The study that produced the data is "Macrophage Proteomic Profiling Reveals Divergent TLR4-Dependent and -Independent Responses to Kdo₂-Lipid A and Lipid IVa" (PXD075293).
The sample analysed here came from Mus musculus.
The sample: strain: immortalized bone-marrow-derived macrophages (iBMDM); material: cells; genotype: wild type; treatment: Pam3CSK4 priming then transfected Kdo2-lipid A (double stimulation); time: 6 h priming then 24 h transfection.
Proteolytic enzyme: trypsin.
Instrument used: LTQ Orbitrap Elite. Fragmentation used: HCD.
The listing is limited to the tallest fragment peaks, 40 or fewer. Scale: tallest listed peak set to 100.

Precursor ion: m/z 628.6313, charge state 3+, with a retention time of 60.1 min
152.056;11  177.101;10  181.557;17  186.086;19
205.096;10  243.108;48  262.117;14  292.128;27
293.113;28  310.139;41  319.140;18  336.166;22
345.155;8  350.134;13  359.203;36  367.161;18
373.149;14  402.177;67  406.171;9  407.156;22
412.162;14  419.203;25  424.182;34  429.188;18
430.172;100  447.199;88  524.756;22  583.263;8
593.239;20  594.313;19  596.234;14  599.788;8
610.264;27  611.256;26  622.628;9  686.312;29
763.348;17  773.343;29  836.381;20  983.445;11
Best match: SGK(cam)YDLDFKSPDDPSR
Certainty: 15%
Other contenders: SGKYDLD(cam)FKSPDDPSR 5%; SGKYD(cam)LDFKSPDDPSR 5%; (cam)-SGKYDLDFKSPDDPSR 5%
Positional isomers that this scan does not fully resolve.
Neutral mass: 1882.872 Da
Matched peaks, taking the likeliest candidate: 359.203 y3; 524.756 y9(2+); 599.788 b10(2+); 622.628 parent-18(3+); 686.312 y6; 763.348 b13(2+); 773.343 y7; 836.381 b7; 983.445 b8